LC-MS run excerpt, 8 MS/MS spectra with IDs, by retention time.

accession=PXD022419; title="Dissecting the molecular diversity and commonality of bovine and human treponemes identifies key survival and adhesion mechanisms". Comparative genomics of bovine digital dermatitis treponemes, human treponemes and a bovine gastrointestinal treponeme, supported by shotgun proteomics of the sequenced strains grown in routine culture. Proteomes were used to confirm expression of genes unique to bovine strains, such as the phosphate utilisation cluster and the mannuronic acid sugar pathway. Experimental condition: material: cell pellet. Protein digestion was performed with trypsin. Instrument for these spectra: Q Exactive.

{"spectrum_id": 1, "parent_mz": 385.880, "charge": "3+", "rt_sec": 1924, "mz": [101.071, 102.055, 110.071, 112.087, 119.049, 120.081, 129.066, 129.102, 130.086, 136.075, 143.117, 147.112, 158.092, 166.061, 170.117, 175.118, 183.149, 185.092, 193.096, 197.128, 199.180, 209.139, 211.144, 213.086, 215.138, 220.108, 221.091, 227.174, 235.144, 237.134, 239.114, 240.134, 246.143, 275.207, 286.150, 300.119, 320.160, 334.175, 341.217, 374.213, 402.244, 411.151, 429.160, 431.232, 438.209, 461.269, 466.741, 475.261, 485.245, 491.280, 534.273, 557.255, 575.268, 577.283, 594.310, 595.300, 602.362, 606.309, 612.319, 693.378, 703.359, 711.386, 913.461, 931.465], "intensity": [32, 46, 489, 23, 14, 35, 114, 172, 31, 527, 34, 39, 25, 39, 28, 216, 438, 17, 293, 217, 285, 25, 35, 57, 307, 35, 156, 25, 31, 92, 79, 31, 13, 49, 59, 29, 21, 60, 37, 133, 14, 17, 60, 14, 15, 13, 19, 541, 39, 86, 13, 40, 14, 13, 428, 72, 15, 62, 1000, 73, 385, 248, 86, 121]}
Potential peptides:
* EIPIPDSEKK (probable)
Peak annotations: 703.359 = y6 | 215.138 = a2 | 129.102 = y1-H2O | 491.280 = y4 | 606.309 = y5 | 275.207 = y2 | 102.055 = a1 | 147.112 = y1 | 130.086 = y1-NH3 | 246.143 = y4^2
Apparently also in the isolation window: LLGYVHTAQR, 3+, precursor 386.55. Ions: 175.118 = y1 | 227.174 = b2 | 374.213 = y3 | 475.261 = y4 | 612.319 = y5 | 711.386 = y6 | 931.465 = y8

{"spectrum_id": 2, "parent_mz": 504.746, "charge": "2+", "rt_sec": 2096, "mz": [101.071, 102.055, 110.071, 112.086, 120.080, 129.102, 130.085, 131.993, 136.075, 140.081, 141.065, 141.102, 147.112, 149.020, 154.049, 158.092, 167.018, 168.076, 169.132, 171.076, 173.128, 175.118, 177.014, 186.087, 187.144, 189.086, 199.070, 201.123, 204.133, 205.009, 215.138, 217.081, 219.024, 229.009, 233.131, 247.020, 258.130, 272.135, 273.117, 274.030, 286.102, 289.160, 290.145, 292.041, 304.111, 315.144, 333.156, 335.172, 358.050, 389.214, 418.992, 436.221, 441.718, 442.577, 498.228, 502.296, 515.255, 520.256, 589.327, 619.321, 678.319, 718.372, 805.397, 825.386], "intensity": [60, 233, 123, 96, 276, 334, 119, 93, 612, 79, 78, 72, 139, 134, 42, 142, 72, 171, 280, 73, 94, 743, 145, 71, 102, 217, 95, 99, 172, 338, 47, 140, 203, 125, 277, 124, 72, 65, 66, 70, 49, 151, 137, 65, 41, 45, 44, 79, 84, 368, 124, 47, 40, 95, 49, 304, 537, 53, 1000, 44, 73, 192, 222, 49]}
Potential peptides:
* M(ox)IEVNAMGK (probable)
Peak annotations: 129.102 = y1-H2O | 233.131 = a2 | 102.055 = imm. E | 204.133 = y2 | 147.112 = y1 | 130.085 = y1-NH3 | 335.172 = y3 | 520.256 = y5 | 619.321 = y6
Apparently also in the isolation window: QGFYPENR, 2+, precursor 505.74. Ions: 175.118 = y1 | 186.087 = b2 | 289.160 = y2 | 333.156 = b3 | 515.255 = y4 | 678.319 = y5 | 825.386 = y6

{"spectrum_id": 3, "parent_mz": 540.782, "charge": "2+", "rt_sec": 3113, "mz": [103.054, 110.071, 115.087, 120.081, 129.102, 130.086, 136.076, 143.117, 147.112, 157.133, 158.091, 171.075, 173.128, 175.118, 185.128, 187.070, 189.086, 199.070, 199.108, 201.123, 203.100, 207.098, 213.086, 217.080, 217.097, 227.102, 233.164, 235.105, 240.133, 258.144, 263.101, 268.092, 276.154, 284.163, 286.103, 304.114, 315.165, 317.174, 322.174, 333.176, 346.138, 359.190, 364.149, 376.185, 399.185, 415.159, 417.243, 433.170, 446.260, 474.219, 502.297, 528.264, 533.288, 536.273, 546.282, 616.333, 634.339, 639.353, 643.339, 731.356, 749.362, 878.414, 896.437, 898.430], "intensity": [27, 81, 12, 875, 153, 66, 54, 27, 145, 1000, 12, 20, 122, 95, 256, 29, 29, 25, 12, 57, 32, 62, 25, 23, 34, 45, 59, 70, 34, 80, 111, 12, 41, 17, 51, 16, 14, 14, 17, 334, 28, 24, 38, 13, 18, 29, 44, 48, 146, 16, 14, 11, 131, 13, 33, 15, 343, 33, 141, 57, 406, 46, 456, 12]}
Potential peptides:
* ALFDTSLGEK (secure)
Peak annotations: 157.133 = a2 | 120.081 = imm. F | 896.437 = y8 | 749.362 = y7 | 634.339 = y6 | 333.176 = y3 | 185.128 = b2 | 129.102 = y1-H2O | 446.260 = y4 | 147.112 = y1 | 533.288 = y5 | 173.128 = internal SL-CO | 263.101 = internal FD | 258.144 = y2-H2O | 235.105 = internal FD-CO | 130.086 = y1-NH3 | 201.123 = internal SL | 731.356 = y7-H2O | 286.103 = internal DTS-H2O | 276.154 = y2 | 364.149 = internal FDT | 187.070 = internal GE | 189.086 = internal TS | 346.138 = internal FDT-H2O | 199.070 = internal DT-H2O | 359.190 = internal TSLG | 217.080 = internal DT | 171.075 = internal TS-H2O | 304.114 = internal DTS | 616.333 = y6-H2O | 315.165 = y3-H2O | 376.185 = internal LFD

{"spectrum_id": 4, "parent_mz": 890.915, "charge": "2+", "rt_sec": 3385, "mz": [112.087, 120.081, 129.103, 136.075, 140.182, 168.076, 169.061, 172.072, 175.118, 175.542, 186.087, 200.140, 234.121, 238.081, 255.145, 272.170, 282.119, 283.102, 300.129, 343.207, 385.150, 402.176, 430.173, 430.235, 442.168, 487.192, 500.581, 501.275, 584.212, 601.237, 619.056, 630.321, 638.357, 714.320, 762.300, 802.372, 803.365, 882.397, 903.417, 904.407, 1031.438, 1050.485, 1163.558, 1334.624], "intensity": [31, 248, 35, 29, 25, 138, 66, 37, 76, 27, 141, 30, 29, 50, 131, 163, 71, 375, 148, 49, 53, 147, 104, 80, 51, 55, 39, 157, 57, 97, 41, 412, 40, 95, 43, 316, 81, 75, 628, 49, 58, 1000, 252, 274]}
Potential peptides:
* QGNFGNLFTGDEASAPR (secure)
Peak annotations: 1050.485 = y10 | 903.417 = y9 | 630.321 = y6 | 283.102 = b3-NH3 | 802.372 = y8 | 1334.624 = y13 | 1163.558 = y11 | 120.081 = imm. F | 272.170 = y2 | 501.275 = y5 | 300.129 = b3 | 186.087 = b2 | 168.076 = b2-H2O | 255.145 = y2-NH3 | 430.173 = b4-NH3 | 601.237 = b6-NH3 | 714.320 = b7-NH3 | 430.235 = y4 | 175.118 = y1 | 882.397 = parent-NH3^2 | 282.119 = b3-H2O | 169.061 = b2-NH3 | 487.192 = b5-NH3 | 343.207 = y3 | 172.072 = internal GN | 112.087 = imm. R-NH3

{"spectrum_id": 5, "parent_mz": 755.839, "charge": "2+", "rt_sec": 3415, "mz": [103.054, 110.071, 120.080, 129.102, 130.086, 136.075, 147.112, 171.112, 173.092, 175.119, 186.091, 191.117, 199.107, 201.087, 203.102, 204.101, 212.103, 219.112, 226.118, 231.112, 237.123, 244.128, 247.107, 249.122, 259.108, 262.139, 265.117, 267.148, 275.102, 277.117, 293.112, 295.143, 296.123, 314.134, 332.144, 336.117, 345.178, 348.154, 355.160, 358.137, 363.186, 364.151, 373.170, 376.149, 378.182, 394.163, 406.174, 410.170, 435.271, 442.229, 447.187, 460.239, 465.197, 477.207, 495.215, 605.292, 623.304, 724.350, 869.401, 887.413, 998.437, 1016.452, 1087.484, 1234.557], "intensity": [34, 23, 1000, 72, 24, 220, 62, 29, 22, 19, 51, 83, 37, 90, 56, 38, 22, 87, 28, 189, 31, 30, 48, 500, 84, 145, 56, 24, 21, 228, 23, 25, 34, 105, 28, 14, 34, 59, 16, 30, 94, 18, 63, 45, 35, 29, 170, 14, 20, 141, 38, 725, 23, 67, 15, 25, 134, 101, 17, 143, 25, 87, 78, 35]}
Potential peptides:
* EFFAEYTYPTDK (secure)
Peak annotations: 120.080 = imm. F | 460.239 = y4 | 249.122 = a2 | 277.117 = b2 | 136.075 = imm. Y | 406.174 = b3-H2O | 262.139 = y2 | 887.413 = y7 | 442.229 = y4-H2O | 623.304 = y5 | 314.134 = internal PTD | 724.350 = y6 | 363.186 = y3 | 201.087 = internal AE | 219.112 = internal FA | 1016.452 = y8 | 259.108 = b2-H2O | 191.117 = internal FA-CO | 1087.484 = y9 | 129.102 = y1-H2O | 477.207 = b4-H2O | 147.112 = y1 | 348.154 = internal FAE | 265.117 = internal YT | 247.107 = internal YT-H2O | 199.107 = internal PT | 1234.557 = y10 | 345.178 = y3-H2O | 296.123 = internal PTD-H2O | 237.123 = internal YT-CO | 244.128 = y2-H2O | 171.112 = internal PT-CO | 295.143 = internal FF | 998.437 = y8-H2O | 605.292 = y5-H2O | 267.148 = internal FF-CO | 130.086 = y1-NH3 | 293.112 = internal EY | 465.197 = internal AEYT | 173.092 = internal AE-CO | 275.102 = internal EY-H2O | 364.151 = internal AEY | 869.401 = y7-H2O

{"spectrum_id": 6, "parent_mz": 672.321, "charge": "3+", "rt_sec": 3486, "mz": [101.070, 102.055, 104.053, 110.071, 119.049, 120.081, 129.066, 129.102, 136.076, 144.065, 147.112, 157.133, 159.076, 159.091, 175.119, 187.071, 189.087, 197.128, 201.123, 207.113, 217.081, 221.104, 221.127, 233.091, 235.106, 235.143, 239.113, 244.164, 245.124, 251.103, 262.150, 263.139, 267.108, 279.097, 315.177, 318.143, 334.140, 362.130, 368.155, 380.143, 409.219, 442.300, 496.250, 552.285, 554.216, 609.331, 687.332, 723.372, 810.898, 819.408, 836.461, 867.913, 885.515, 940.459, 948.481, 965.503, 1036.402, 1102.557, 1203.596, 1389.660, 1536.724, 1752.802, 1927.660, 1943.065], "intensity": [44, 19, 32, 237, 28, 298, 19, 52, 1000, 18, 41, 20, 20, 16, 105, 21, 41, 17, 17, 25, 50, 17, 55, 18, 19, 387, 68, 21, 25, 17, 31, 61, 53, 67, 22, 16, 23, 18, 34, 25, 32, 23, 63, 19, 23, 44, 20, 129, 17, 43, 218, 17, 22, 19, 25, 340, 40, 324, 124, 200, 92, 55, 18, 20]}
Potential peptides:
* VYDTFGETHELNLSFSR (secure)
Peak annotations: 136.076 = imm. Y | 235.143 = a2 | 965.503 = y8 | 1102.557 = y9 | 120.081 = imm. F | 110.071 = imm. H | 836.461 = y7 | 1389.660 = y12 | 723.372 = y6 | 1203.596 = y10 | 175.119 = y1 | 1536.724 = y13 | 239.113 = internal TH | 279.097 = internal YD | 496.250 = y4 | 263.139 = b2 | 1752.802 = y15 | 267.108 = internal HE | 217.081 = internal DT | 609.331 = y5 | 819.408 = y14^2 | 189.087 = internal DT-CO | 368.155 = internal ETH | 409.219 = y3 | 262.150 = y2 | 380.143 = internal YDT | 207.113 = internal SF-CO | 245.124 = b2-H2O | 948.481 = y8-NH3 | 334.140 = internal FGE | 187.071 = internal GE | 159.076 = internal GE-CO | 102.055 = imm. E | 235.106 = internal SF | 251.103 = internal YD-CO | 867.913 = y15-H2O^2 | 221.104 = internal TH-H2O | 810.898 = y14-NH3^2 | 201.123 = internal LS

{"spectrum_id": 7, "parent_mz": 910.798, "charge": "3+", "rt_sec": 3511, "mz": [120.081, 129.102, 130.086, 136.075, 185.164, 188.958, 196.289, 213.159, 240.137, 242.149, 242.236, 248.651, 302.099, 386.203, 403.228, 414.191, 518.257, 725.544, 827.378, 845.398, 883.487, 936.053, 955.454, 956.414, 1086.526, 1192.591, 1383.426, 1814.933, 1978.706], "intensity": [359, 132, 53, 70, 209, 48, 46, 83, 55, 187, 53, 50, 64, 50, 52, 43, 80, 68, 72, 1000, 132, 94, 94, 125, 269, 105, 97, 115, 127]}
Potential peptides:
* VIEKDGGIAIDEGTFVLQPTEDQQK (probable)
Peak annotations: 845.398 = y7 | 120.081 = imm. F | 185.164 = a2 | 242.149 = internal LQ | 129.102 = y1-H2O | 883.487 = b9 | 955.454 = y8-H2O | 213.159 = b2 | 518.257 = y4 | 827.378 = y7-H2O | 302.099 = internal DEG | 130.086 = y1-NH3 | 403.228 = y3 | 386.203 = y3-NH3

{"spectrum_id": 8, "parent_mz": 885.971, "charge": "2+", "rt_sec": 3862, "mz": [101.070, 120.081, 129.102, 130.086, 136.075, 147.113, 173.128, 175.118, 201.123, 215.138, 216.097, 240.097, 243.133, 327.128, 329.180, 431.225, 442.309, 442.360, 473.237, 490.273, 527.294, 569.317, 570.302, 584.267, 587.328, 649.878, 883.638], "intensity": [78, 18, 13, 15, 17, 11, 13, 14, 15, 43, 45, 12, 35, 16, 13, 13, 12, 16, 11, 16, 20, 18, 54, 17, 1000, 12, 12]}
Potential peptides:
* IEQSGASGLLIDPPAFR (probable)
Peak annotations: 587.328 = y5 | 101.070 = imm. Q | 570.302 = y5-NH3 | 216.097 = internal QS | 215.138 = a2 | 243.133 = b2 | 120.081 = imm. F | 490.273 = y4 | 175.118 = y1 | 329.180 = internal ASGL